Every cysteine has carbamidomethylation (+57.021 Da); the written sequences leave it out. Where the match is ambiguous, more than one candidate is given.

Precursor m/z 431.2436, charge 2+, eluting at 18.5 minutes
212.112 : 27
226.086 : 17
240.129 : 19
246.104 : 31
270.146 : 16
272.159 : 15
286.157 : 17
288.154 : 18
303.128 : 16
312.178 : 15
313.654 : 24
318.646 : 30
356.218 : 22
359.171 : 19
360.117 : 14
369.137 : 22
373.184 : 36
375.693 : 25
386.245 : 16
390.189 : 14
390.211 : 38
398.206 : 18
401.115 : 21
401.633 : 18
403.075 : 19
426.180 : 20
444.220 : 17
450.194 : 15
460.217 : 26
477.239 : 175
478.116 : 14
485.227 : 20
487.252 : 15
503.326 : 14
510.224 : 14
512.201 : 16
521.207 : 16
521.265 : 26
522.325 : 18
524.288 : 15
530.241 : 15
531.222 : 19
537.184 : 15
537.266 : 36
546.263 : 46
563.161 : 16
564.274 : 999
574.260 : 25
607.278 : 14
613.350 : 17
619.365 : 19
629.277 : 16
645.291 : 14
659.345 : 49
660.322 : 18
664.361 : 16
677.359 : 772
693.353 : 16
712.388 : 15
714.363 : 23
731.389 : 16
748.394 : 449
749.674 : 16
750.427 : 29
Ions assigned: {"y3": 390.211, "y4": 477.239, "y5": 564.274, "y6": 677.359, "y7": 748.394, "y3-NH3": 373.184, "y4-NH3": 460.217, "y5-H2O": 546.263, "y6-H2O": 659.345, "LSS-H2O internal": 270.146, "ALS internal": 272.159, "LSS internal": 288.154, "SSQ internal": 303.128}
Proposed peptide: LALSSQSR (confidence 99%)
Mods: none
Molecular formula: C35H64N12O13
Precursor error: +1.2 ppm
Share of listed intensity explained: 73%
Protein match: Phosphoenolpyruvate carboxylase (ppc, Q9A871)
Location: 273-280
Organism: Caulobacter vibrioides
Neutral mass: 860.473 Da

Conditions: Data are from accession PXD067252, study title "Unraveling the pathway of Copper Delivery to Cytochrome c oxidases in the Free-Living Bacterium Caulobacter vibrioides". In terms of species, the sample is from Caulobacter vibrioides NA1000. Conditions of this sample: strain: NA1000; material: whole cells. Peptides were produced with trypsin as the protease. Analysis was carried out on timsTOF Pro.